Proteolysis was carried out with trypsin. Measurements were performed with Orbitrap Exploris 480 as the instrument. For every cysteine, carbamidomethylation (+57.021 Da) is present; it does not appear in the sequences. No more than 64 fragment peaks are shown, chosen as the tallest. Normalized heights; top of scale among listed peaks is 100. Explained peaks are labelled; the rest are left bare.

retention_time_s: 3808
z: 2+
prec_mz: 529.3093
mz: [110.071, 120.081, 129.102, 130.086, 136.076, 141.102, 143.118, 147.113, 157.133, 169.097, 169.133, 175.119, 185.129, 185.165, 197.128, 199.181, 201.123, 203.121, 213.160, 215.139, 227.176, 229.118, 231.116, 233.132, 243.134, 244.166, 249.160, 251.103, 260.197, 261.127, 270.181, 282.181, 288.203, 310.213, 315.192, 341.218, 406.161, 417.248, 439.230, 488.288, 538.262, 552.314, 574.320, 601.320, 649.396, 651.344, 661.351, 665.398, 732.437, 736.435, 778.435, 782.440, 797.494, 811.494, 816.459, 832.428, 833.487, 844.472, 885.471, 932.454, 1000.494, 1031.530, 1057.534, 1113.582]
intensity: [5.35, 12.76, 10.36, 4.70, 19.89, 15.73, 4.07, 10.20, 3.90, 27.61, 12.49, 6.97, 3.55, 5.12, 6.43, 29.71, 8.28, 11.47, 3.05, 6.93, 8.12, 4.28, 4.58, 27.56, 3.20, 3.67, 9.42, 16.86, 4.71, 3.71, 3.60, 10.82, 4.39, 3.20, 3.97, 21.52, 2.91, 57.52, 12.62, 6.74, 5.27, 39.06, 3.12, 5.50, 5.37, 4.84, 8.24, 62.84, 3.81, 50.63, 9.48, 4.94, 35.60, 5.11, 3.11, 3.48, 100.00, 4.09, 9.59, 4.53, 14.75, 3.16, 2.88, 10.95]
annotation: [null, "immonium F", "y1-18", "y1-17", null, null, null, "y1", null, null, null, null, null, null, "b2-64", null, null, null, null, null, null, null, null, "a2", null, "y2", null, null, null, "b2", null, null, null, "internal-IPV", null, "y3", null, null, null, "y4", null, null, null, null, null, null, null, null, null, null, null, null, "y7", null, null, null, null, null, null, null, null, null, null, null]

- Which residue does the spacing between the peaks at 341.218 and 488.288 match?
  Observed difference: 147.070. Matching residue: phenylalanine (F). Residue mass: 147.068.

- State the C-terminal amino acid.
  Lysine, K.

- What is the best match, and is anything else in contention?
  1. M[+15.9949]IPVIFPPK: 99%

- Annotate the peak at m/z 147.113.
  mz=147.113; ion=y1; description=the last residue (K), charge 1+